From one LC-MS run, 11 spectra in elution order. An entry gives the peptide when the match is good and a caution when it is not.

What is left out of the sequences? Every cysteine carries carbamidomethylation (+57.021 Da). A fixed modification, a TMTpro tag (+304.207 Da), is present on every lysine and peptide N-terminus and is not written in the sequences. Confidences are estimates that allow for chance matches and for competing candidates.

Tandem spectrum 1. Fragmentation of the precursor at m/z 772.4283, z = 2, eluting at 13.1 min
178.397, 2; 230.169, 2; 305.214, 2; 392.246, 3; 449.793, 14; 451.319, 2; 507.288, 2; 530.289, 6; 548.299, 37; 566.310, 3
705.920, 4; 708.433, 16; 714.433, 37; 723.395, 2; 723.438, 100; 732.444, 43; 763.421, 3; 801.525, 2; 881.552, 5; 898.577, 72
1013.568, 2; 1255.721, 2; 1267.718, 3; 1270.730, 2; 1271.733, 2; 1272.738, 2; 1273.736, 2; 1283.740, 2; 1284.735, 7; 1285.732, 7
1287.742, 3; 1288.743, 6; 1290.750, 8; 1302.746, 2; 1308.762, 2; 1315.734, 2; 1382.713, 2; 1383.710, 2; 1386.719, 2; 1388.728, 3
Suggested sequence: SSS(ph)PPPRK - strong / SS(ph)SPPPRK - very weak
The peaks do not settle the modification site.
Formula: C52[13C]14H113N14[15N]4O21P
Marked peaks (top candidate): {"305.214": "cleaved tag", "392.246": "b1", "449.793": "y5(2+)", "451.319": "y1", "548.299": "b3-H3PO4", "723.438": "prec-H3PO4(2+)", "763.421": "prec-H2O(2+)", "801.525": "y4", "881.552": "y5-NH3", "898.577": "y5"}

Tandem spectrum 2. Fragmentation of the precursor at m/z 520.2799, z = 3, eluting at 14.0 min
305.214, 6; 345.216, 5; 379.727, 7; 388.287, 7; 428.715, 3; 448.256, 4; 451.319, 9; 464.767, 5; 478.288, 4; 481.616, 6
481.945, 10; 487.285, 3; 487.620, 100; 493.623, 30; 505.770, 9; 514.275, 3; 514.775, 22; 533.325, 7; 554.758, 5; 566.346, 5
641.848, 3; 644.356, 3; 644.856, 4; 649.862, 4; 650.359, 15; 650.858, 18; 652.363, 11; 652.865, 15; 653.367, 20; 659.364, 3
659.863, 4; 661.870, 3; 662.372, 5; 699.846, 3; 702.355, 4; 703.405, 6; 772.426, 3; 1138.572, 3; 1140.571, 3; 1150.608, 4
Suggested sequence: LDRS(ph)HDK - very strong
Formula: C51[13C]14H110N15[15N]4O22P | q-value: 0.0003
Marked peaks: {"305.214": "cleaved tag", "345.216": "b3(2+)", "379.727": "b4-H3PO4(2+)", "428.715": "b4(2+)", "448.256": "b5-H3PO4(2+)", "451.319": "y1", "464.767": "y5-H3PO4(2+)", "487.620": "prec-H3PO4(3+)", "505.770": "b6-H3PO4(2+)", "514.275": "prec-H2O(3+)", "533.325": "b2", "554.758": "b6(2+)", "566.346": "y2", "703.405": "y3", "772.426": "y4-H3PO4"}

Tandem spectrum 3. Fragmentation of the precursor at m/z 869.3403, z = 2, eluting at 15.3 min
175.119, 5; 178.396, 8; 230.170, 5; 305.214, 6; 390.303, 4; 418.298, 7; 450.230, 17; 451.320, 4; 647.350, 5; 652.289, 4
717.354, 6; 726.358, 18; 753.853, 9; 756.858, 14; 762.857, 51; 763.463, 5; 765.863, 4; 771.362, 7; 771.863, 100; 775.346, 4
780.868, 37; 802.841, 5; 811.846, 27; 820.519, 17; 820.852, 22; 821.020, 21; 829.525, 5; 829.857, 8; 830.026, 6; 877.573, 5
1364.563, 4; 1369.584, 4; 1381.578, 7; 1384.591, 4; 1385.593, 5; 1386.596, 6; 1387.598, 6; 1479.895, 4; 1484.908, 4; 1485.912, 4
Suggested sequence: LCS(ph)SSS(ph)SDTSSR - very weak / LCS(ph)S(ph)SSSDTSSR - very weak / LCS(ph)SS(ph)SSDTSSR - very weak
The peaks do not settle the modification site.
Marked peaks (top candidate): {"175.119": "y1", "305.214": "cleaved tag", "390.303": "a1", "418.298": "b1", "450.230": "y4", "647.350": "b3-H3PO4", "652.289": "y6"}

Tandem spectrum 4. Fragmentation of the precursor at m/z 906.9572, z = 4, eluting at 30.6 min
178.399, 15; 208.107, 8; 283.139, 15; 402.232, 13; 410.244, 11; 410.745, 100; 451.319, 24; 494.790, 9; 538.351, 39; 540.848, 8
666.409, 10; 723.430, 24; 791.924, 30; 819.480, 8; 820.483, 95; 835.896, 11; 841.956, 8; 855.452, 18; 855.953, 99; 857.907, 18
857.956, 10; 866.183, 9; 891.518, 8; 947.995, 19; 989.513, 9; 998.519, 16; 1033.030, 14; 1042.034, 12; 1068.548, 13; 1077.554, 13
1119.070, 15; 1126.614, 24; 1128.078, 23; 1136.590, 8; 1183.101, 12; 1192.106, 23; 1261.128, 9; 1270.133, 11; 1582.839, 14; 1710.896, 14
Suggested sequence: TEIKEEEDQPSTSATQSS(ph)PAPGQSK - moderate / TEIKEEEDQPSTSATQS(ph)SPAPGQSK - very weak
The peaks do not settle the modification site.
Marked peaks (top candidate): {"283.139": "int(PGQ)", "402.232": "y5-NH3(2+)", "410.745": "y5(2+)", "451.319": "y1", "494.790": "y7(2+)", "538.351": "y2", "540.848": "b4(2+)", "666.409": "y3", "723.430": "y4", "791.924": "b8(2+)", "820.483": "y5", "855.953": "b9(2+)", "891.518": "y6", "947.995": "b11(2+)", "989.513": "b12-H2O(2+)", "998.519": "b12(2+)", "1033.030": "b13-H2O(2+)", "1042.034": "b13(2+)", "1068.548": "b14-H2O(2+)", "1077.554": "b14(2+)", "1119.070": "b15-H2O(2+)", "1128.078": "b15(2+)", "1183.101": "b16-H2O(2+)", "1192.106": "b16(2+)", "1270.133": "b18-H3PO4(2+)", "1582.839": "b8", "1710.896": "b9"}

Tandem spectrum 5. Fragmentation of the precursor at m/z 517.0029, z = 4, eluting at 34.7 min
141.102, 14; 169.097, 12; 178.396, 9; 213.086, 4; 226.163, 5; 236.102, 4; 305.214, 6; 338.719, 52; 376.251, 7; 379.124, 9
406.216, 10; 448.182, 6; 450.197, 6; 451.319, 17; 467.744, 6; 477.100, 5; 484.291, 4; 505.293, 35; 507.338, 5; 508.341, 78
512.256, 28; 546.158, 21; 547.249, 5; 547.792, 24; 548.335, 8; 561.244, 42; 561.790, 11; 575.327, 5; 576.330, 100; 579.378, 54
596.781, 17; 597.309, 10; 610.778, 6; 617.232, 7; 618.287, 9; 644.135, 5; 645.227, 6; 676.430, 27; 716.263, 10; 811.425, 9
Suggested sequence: AEAPS(ph)S(ph)PDVAPAGK - very strong
Formula: C71[13C]14H141N17[15N]4O33P2 | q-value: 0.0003
Marked peaks: {"141.102": "int(AP-CO)", "169.097": "int(AP)", "213.086": "int(PD)", "226.163": "y1(2+)", "305.214": "cleaved tag", "338.719": "y4(2+)", "376.251": "b1", "451.319": "y1", "505.293": "b2", "508.341": "y2", "548.335": "a3", "576.330": "b3", "579.378": "y3", "644.135": "int(PS(ph)S(ph)PD)", "676.430": "y4"}

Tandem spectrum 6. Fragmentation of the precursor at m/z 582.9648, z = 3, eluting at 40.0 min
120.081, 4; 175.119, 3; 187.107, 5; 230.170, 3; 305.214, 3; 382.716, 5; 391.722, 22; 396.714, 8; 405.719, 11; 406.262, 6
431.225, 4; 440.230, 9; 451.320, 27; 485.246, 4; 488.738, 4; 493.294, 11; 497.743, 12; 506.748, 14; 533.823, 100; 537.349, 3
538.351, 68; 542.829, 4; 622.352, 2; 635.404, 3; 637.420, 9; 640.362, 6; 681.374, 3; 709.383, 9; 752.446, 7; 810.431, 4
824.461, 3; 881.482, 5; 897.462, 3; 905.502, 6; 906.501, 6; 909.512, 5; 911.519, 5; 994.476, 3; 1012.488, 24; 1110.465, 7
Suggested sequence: TSFS(ph)TSDVSK - strong / TSFST(ph)SDVSK - very weak
The peaks do not settle the modification site.
Formula: C60[13C]14H122N13[15N]4O28P
Marked peaks (top candidate): {"120.081": "imm F", "187.107": "int(VS)", "305.214": "cleaved tag", "406.262": "b1", "451.320": "y1", "493.294": "b2", "538.351": "y2", "622.352": "b3-H2O", "637.420": "y3", "640.362": "b3", "709.383": "b4-H3PO4", "752.446": "y4", "810.431": "b5-H3PO4", "897.462": "b6-H3PO4", "1012.488": "b7-H3PO4", "1110.465": "b7"}

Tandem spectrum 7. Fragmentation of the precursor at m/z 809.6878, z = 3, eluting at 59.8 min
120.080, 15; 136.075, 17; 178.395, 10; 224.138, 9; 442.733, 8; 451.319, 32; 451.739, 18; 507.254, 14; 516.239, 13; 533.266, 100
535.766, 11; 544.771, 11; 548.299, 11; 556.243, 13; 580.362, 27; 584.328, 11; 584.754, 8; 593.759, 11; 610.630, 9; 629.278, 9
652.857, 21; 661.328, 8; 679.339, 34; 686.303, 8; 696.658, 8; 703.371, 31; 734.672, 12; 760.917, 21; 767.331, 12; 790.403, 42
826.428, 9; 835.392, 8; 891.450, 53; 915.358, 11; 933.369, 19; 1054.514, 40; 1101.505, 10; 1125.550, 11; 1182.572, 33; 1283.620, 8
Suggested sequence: S(ph)SSMS(ph)SLTGAYTSGIPSSSR - very weak / SSS(ph)MS(ph)SLTGAYTSGIPSSSR - very weak / SS(ph)SMS(ph)SLTGAYTSGIPSSSR - very weak / S(ph)SSMSS(ph)LTGAYTSGIPSSSR - very weak
The peaks do not settle the modification site.
Marked peaks (top candidate): {"136.075": "imm Y", "516.239": "y5-NH3", "533.266": "y5", "548.299": "b3-H3PO4", "679.339": "b4-H3PO4", "703.371": "y7", "790.403": "y8", "891.450": "y9", "933.369": "b6-H3PO4", "1054.514": "y10", "1125.550": "y11", "1182.572": "y12", "1283.620": "y13"}

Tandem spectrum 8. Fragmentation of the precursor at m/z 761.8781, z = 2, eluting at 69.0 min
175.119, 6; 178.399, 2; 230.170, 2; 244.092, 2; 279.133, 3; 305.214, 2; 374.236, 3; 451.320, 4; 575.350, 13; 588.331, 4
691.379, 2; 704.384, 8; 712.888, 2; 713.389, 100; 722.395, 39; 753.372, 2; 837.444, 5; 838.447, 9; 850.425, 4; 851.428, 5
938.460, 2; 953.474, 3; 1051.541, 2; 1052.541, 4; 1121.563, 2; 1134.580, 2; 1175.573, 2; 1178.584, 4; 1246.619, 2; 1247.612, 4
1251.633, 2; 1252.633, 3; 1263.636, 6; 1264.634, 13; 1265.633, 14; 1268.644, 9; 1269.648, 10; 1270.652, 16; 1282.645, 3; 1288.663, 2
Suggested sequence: S(ph)VDFDSLTVR - strong
Formula: C57[13C]7H105N14[15N]2O24P | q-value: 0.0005
Marked peaks: {"175.119": "y1", "305.214": "cleaved tag", "575.350": "y5", "588.331": "b3-H3PO4", "712.888": "prec-H3PO4(2+)", "753.372": "prec-NH3(2+)", "837.444": "y7", "850.425": "b5-H3PO4", "1051.541": "y9"}

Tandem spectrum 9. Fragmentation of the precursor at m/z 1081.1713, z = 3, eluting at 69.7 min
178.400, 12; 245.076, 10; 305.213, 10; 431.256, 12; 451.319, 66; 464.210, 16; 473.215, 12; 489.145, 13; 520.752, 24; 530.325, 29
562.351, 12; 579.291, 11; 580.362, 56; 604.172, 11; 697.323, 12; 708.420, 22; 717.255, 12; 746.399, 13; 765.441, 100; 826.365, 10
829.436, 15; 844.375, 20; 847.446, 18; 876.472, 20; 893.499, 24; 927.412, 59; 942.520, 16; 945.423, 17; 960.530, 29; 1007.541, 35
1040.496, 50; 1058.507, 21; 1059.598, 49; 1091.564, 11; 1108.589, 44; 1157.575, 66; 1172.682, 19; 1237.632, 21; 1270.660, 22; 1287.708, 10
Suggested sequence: GS(ph)VSETIVIDDEEDMETNQGQEK - very strong
Formula: C118[13C]14H216N29[15N]4O56PS | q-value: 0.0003
Marked peaks: {"245.076": "int(DE)", "305.213": "cleaved tag", "431.256": "b2-H3PO4", "451.319": "y1", "489.145": "int(DDEE)", "530.325": "b3-H3PO4", "562.351": "y2-H2O", "580.362": "y2", "697.323": "b4-H2O", "708.420": "y3", "746.399": "b5-H3PO4", "765.441": "y4", "826.365": "b5-H2O", "844.375": "b5", "847.446": "b6-H3PO4", "876.472": "y5-NH3", "893.499": "y5", "927.412": "b6-H2O", "945.423": "b6", "960.530": "b7-H3PO4", "1007.541": "y6", "1040.496": "b7-H2O", "1058.507": "b7", "1059.598": "b8-H3PO4", "1091.564": "y7-NH3", "1108.589": "y7", "1157.575": "b8", "1172.682": "b9-H3PO4", "1237.632": "y8", "1270.660": "b9", "1287.708": "b10-H3PO4"}

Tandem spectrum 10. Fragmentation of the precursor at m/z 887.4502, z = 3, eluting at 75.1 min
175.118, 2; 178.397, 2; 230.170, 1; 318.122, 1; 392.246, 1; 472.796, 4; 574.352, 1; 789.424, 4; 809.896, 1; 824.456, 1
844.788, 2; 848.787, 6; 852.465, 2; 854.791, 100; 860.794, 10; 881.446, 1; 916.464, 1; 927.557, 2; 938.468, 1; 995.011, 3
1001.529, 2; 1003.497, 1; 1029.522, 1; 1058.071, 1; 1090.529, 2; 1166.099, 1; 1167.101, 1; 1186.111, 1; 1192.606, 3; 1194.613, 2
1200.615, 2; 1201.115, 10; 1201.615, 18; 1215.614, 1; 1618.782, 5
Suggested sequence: SIS(ph)LTRPGSSSLSSGPNSILCR - very strong
Formula: C101[13C]7H188N31[15N]2O40PS | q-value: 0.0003
Marked peaks: {"175.118": "y1", "318.122": "y2-NH3", "392.246": "b1", "472.796": "b6-H3PO4(2+)", "574.352": "b3-H3PO4", "809.896": "y16(2+)", "852.465": "b15-H3PO4(2+)", "854.791": "prec-H3PO4(3+)", "881.446": "prec-H2O(3+)", "916.464": "y8", "938.468": "y18(2+)", "995.011": "y19(2+)", "1001.529": "b18-H3PO4(2+)", "1003.497": "y9", "1029.522": "y20-H3PO4(2+)", "1058.071": "b19-H3PO4(2+)", "1090.529": "y10", "1618.782": "y16"}

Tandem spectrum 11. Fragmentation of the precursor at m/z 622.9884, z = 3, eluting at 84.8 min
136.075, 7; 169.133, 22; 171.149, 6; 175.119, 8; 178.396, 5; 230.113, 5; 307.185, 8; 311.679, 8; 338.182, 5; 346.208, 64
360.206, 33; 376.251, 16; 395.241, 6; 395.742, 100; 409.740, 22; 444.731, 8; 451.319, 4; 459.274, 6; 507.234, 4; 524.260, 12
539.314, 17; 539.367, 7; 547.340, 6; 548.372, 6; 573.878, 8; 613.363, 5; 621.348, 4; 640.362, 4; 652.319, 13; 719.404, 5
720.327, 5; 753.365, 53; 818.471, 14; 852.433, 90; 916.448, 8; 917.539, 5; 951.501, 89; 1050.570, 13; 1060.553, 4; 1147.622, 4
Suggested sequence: AYT(ph)PVVVTQWYR - very strong
Formula: C79[13C]7H129N18[15N]2O24P | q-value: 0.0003
Marked peaks: {"136.075": "imm Y", "175.119": "y1", "230.113": "int(TQ)", "338.182": "y2", "376.251": "b1", "507.234": "y3-NH3", "524.260": "y3", "539.314": "b2", "652.319": "y4", "719.404": "b4-H3PO4", "720.327": "b3", "753.365": "y5", "818.471": "b5-H3PO4", "852.433": "y6", "916.448": "b5", "917.539": "b6-H3PO4", "951.501": "y7", "1050.570": "y8", "1147.622": "y9"}

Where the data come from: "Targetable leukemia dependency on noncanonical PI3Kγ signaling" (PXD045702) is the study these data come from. Sample species: Homo sapiens. The study examines the dependency of acute leukemia cells on noncanonical PI3Kγ signaling, including PAK1 as a substrate, and the effects of the PI3Kγ inhibitor eganelisib. These runs are two injections of one TMTpro-18plex multiplexed phosphopeptide-enriched sample, so the conditions are mixed within each run. Urea lysis, reduction/alkylation, LysC/trypsin digestion, TMTpro-18plex labelling, Fe-NTA phosphopeptide enrichment (mini-phos), StageTip desalting; nanoLC on Accucore C18 column, Orbitrap Fusion Lumos with FAIMSpro, high-resolution MS2. Sample conditions: extract: phosphopeptide enrichment (Fe-NTA). The sample was digested using trypsin. Precursors were fragmented using HCD; instrument: Orbitrap Fusion Lumos.